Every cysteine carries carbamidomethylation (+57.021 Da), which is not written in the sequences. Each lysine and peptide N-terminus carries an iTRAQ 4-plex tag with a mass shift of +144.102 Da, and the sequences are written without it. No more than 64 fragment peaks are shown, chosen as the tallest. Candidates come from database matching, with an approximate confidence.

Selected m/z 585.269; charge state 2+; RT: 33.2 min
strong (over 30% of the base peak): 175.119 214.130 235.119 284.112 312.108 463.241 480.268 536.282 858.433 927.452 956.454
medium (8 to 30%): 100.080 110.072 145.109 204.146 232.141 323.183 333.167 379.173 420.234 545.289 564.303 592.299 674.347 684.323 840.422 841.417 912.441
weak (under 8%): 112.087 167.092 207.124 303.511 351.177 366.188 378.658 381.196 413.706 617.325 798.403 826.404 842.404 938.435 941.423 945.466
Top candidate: S[Phospho]PSGHPHAR (prob. 99%)
Modified residues: phosphorylation on S1; Chemical formula: C43[13C]3H73N17[15N]O16P; Backbone bonds with an ion: 6 of 8; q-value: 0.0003; Precursor neutral mass: 1168.523 Da; Residues whose order the peaks leave open: P6-A8
What each peak is:
110.072,imm. H
112.087,imm. R-NH3
145.109,cleaved tag
175.119,y1
207.124,int HP-CO
235.119,int HP
284.112,a1
312.108,b1
366.188,y3-NH3
379.173,int PSGH
381.196,y7²⁺
413.706,b7-H3PO4²⁺
463.241,y4-NH3
480.268,y4
536.282,precursor-H3PO4²⁺
592.299,b5-H3PO4
617.325,y5
674.347,y6
826.404,b7-H3PO4
840.422,y8-H2O
858.433,y8

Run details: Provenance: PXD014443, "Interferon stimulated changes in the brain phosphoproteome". The analysed material came from Mus musculus. Protease for the digest: trypsin. Instrument = Q Exactive.